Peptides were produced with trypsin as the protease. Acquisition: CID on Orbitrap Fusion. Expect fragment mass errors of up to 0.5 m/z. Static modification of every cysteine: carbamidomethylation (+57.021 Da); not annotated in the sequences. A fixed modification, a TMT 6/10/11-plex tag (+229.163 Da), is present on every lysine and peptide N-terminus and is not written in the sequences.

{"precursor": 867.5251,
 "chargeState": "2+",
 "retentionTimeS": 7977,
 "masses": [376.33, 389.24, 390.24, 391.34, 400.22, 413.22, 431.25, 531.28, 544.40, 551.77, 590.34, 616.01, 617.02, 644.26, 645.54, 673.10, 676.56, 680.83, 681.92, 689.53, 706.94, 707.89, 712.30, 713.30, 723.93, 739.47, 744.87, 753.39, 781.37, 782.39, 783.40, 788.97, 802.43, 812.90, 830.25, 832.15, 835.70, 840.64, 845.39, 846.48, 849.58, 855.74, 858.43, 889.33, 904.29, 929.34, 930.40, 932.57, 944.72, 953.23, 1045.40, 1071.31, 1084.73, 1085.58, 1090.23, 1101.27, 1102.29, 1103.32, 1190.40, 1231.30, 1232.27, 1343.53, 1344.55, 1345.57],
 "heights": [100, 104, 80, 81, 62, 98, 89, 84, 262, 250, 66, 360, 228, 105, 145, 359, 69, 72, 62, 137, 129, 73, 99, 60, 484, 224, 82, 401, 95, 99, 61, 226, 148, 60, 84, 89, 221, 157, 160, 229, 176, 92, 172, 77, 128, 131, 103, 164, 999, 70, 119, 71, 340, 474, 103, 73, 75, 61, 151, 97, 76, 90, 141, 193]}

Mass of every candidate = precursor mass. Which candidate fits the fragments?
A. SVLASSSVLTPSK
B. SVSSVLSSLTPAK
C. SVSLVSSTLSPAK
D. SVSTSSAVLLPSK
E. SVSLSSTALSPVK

Option B, SVSSVLSSLTPAK. b and y ions matched to peaks: 1 for A, 13 for B, 11 for C, 5 for D and 4 for E.

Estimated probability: 0.99
Peak identities: y1 = 376.33, y3 = 544.40, b4 = 590.34, y4 = 645.54, b5 = 689.53, b6 = 802.43, y6 = 845.39, p-H2O^2 = 858.43, b7 = 889.33, y7 = 932.57